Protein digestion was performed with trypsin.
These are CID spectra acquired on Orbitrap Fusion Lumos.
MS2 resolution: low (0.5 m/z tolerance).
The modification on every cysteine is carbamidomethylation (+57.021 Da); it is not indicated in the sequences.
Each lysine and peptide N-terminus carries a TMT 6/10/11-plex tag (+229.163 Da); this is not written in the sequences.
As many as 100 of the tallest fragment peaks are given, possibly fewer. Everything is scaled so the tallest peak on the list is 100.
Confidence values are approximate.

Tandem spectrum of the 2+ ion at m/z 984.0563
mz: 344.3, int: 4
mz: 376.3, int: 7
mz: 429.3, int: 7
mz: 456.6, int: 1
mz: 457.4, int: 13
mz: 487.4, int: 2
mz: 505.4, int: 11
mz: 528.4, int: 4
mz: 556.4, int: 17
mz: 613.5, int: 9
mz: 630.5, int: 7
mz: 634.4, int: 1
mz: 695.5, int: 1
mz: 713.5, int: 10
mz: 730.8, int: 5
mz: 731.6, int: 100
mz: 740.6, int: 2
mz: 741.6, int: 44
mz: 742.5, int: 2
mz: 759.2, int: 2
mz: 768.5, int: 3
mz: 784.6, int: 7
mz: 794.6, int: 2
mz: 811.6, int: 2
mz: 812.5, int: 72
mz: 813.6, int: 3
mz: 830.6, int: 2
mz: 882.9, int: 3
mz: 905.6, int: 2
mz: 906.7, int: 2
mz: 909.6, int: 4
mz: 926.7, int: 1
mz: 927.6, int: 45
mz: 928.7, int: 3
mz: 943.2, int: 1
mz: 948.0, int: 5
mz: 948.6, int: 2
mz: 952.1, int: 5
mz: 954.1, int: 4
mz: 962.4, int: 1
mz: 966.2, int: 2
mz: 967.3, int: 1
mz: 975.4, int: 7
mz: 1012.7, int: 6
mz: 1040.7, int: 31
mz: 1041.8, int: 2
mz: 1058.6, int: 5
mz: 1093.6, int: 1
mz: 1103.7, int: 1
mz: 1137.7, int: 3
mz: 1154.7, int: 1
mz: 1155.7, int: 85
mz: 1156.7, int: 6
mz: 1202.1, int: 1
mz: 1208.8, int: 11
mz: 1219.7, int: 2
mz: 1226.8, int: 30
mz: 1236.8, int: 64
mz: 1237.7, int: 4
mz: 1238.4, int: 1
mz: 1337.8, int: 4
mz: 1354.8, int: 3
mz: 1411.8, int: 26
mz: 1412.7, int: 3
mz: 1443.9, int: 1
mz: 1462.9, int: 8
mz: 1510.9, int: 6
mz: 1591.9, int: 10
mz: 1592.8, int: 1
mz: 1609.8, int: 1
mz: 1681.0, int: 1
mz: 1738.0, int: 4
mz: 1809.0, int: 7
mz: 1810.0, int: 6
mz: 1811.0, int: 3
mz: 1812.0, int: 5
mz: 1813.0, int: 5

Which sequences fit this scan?
GGLVGQAPMPVPEEK [confident]

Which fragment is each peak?
376.3 (y1), 505.4 (y2), 634.4 (y3), 731.6 (y4), 830.6 (y5), 927.6 (y6), 1058.6 (y7), 1155.7 (y8), 1226.8 (y9), 1354.8 (y10), 1411.8 (y11), 1510.9 (y12), 344.3 (b2), 457.4 (b3), 556.4 (b4), 613.5 (b5), 741.6 (b6), 812.5 (b7), 1040.7 (b9), 1236.8 (b11), 1462.9 (b13), 1591.9 (b14), 1337.8 (y10-NH3), 1219.7 (b11-NH3), 429.3 (a3), 528.4 (a4), 784.6 (a7), 1012.7 (a9), 713.5 (a6 or y4-H2O), 1208.8 (a11 or y9-H2O), 742.5 (b6 isotope), 928.7 (y6 isotope), 1041.8 (b9 isotope), 1156.7 (y8 isotope), 1237.7 (b11 isotope), 1412.7 (y11 isotope), 1592.8 (b14 isotope)

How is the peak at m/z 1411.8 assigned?
The m/z 1411.8 peak is y11, meaning the last 11 residues (GQAPMPVPEEK), charge 1+.

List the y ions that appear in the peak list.
y1, y2, y3, y4, y5, y6, y7, y8, y9, y10, y11 and y12.